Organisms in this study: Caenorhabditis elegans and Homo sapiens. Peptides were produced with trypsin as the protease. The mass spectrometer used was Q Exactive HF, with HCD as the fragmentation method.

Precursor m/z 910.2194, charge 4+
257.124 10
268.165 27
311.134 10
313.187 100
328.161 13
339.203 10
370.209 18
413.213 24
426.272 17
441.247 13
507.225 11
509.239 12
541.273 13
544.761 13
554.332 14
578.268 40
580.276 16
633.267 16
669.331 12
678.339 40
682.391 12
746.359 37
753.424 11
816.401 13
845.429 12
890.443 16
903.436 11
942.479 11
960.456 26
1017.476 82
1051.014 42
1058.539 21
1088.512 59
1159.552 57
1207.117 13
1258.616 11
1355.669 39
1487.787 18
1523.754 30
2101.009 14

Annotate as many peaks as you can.
int QQ = 257.124, int AVP = 268.165, b3 = 313.187, int QQA = 328.161, int AAVP = 339.203, int QIQ = 370.209, y3 = 413.213, b4 = 426.272, int AQIQ = 441.247, y9^2 = 509.239, y4 = 541.273, y10^2 = 544.761, b5 = 554.332, y11^2 = 580.276, y5 = 669.331, y13^2 = 678.339, b6 = 682.391, b7 = 753.424, y6 = 816.401, y19^2 = 890.443, y7 = 903.436, y8 = 960.456, y9 = 1017.476, y22^2 = 1051.014, y10 = 1088.512, y11 = 1159.552, y26^2 = 1207.117, y12 = 1258.616, y13 = 1355.669, y15 = 1523.754, y22 = 2101.009

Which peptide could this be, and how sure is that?
LAQIQQAQTSGVAAAVPHSGGAAPAPVAAGGSFQQHEK (confidence 99%)

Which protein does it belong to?
ERGIC-53-like protein (ile-1, G5EDE8, Caenorhabditis elegans), residues 338 to 375.

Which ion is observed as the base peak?
Identity of m/z 313.187: b3 - the first 3 residues (LAQ), charge 1+.

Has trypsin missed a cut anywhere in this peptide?
None were missed.